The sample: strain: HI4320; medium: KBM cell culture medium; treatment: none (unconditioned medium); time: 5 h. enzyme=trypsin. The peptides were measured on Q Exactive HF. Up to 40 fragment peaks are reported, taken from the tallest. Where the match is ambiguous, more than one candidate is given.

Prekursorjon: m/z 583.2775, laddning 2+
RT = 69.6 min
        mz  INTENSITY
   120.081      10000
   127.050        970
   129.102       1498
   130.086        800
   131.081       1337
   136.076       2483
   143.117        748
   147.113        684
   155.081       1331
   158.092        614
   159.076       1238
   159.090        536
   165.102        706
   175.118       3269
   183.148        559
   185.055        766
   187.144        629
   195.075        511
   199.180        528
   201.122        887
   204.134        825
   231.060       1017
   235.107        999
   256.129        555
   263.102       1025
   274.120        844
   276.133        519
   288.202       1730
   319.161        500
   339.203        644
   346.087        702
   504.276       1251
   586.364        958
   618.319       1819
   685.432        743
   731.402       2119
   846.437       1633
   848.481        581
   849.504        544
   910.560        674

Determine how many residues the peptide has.
The peptide has 10 residues.

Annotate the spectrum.
F immonium 120.081 | y(1)-NH3 158.092 | y(1) 175.118 | internal-DF-CO 235.107 | internal-DF 263.102 | y(2) 288.202 | y(4) 504.276 | y(5) 618.319 | y(6) 731.402

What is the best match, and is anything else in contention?
- GDFDLNSELR | 0.99

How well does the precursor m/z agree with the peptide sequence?
The error is -0.6 ppm, given a calculated m/z of 583.2778.

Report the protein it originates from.
Na(+)-translocating NADH-quinone reductase subunit C (nqrC, B4EUT6, Proteus mirabilis), residues 92 to 101.

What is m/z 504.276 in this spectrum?
m/z 504.276 represents y(4), namely the last 4 residues (SELR), charge 1+.